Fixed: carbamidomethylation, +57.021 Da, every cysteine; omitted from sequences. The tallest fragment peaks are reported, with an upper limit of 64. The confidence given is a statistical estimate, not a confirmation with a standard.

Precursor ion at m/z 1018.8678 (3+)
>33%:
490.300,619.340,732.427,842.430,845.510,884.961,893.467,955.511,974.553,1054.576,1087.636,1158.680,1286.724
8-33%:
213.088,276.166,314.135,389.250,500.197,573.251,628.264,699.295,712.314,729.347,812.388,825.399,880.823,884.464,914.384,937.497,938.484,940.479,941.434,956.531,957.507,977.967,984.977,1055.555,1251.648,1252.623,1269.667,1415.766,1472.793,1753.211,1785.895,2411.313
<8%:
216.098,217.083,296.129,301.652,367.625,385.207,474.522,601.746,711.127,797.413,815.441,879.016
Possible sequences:
1. LGVDTENLLVSQPDTGEQALEILETITR	99%
PTMs: none; Calculated mass: 3053.5768 Da; Bonds covered: 19 of 27; Protein match: Protein RecA (recA, P42445); Species: Helicobacter pylori; Observed mass: 3053.582 Da; Order not shown by the fragments: L1-D4, T5-N7, P13-T15, T27-R28
Peak annotations:
ion	m/z
internal PD	213.088
internal SQ	216.098
internal DT	217.083
y2	276.166
internal PDT-18	296.129
internal PDT	314.135
b4	385.207
y3	389.250
y4	490.300
internal PDTGE	500.197
y5	619.340
internal PDTGEQ	628.264
b7-17	712.314
b7	729.347
y6	732.427
b8-17	825.399
b8	842.430
y7	845.510
y16-18^2	884.464
y16-17^2	884.961
y16^2	893.467
b9-18	937.497
b9-17	938.484
b9	955.511
y8-18	956.531
y17^2	957.507
y8	974.553
b10	1054.576
y9	1087.636
y10	1158.680
b12-18	1251.648
b12-17	1252.623
b12	1269.667
y11	1286.724
y12	1415.766
y13	1472.793
y16	1785.895

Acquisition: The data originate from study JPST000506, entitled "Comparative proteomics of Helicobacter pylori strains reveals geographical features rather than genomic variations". The study profiles the whole proteomes of 7 Helicobacter pylori strains by LC-MS/MS. It searches the data against a non-redundant tryptic peptide database built from 52 sequenced H. pylori genomes, so that strains without a sequenced genome can also be analysed. Strains are clustered by proteome profile and compared with genome-based clustering, and phosphorylation sites are identified. Experimental condition: organism: Helicobacter pylori. Protease for the digest: trypsin.